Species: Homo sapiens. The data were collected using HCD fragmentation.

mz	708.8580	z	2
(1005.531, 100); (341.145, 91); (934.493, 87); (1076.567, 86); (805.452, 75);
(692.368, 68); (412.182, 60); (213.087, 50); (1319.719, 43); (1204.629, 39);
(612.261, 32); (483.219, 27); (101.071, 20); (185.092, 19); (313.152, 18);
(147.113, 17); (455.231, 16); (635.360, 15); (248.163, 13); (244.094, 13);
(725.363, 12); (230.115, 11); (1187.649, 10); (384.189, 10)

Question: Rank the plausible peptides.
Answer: PDQAAEIGSRGSTK
Posterior probability: 99%

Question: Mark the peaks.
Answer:
101.07 → immonium Q
147.11 → y1
185.09 → a2
213.09 → b2
244.09 → internal DQ
248.16 → y2
313.15 → a3
341.15 → b3
384.19 → a4
412.18 → b4
483.22 → b5
612.26 → b6
692.37 → y7
805.45 → y8
934.49 → y9
1005.53 → y10
1076.57 → y11
1204.63 → y12

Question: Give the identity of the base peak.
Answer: The m/z 1005.531 peak is y10, meaning the last 10 residues (AEIGSRGSTK), charge 1+.

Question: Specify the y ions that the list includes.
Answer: y1, y2, y7, y8, y9, y10, y11 and y12.